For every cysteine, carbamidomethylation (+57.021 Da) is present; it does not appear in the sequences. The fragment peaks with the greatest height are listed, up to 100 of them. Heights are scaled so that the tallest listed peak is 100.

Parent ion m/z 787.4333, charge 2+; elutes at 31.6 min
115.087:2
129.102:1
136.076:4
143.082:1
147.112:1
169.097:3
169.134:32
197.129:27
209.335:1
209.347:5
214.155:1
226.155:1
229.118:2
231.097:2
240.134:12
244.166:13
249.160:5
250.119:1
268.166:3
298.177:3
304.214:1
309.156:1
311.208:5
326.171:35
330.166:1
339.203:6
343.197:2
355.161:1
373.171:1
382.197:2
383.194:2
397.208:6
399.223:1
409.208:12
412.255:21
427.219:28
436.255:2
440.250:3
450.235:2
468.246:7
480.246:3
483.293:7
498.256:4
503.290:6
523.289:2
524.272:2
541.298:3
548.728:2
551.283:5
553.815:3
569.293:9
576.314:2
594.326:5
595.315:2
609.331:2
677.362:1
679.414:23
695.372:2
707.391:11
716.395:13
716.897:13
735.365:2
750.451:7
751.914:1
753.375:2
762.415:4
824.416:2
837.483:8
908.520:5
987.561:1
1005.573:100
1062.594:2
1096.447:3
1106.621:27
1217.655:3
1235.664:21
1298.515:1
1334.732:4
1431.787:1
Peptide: AAPVETPASAPVAPAPK - very high
Calculated monoisotopic mass: 1572.8512 Da; Precursor mass error: +0.6 ppm; Matched intensity: 87%; Bond coverage: 14 of 16; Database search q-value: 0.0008; Protein: Sll1873 protein (sll1873, P74135); Species: Synechocystis sp.; Measured neutral mass: 1572.852 Da; Cleavage: one end was not made by the enzyme; Residues the ladder does not order: P11-V12, P14-A15
Matched peaks:
  115.087 a2+
  129.102 y1-H2O+
  143.082 b2+
  147.112 y1+
  169.097 int. AP
  169.134 int. PV-CO
  197.129 int. PV
  226.155 y2-H2O+
  229.118 int. VE
  231.097 int. ET
  240.134 b3+
  244.166 y2+
  268.166 int. APV
  298.177 y3-NH3+
  311.208 a4+
  326.171 int. PVE
  330.166 int. VET
  339.203 b4+
  397.208 int. APVE
  412.255 y4+
  427.219 int. PVET
  436.255 int. PVAPA
  440.250 a5+
  450.235 b5-H2O+
  468.246 b5+
  483.293 y5+
  503.290 y11++
  523.289 int. PASAPV
  524.272 int. PVETP
  541.298 a6+
  551.283 b6-H2O+
  553.815 y12++
  569.293 b6+
  609.331 y13-H2O++
  679.414 y7+
  707.391 y15-H2O++
  716.395 y15++
  716.897 y15++ M+1
  750.451 y8+
  751.914 y16++
  824.416 b9+
  837.483 y9+
  908.520 y10+
  987.561 y11-H2O+
  1005.573 y11+
  1106.621 y12+
  1217.655 y13-H2O+
  1235.664 y13+
  1334.732 y14+
  1431.787 y15+

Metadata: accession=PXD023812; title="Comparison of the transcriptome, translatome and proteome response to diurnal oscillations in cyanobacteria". The analysed material came from Synechocystis sp. PCC 6803 substr. GT-I. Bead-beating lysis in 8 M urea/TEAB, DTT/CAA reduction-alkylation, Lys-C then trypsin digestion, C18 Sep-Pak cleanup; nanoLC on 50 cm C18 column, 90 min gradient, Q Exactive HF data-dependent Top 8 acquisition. Conditions of this sample: strain: PCC 6803 substrain GT-I; material: cells; medium: BG-11; setting: turbidostat photobioreactor, artificial day-night light regime, 7% CO2. The enzyme used for digestion was trypsin. Spectra were recorded on Q Exactive HF using HCD fragmentation.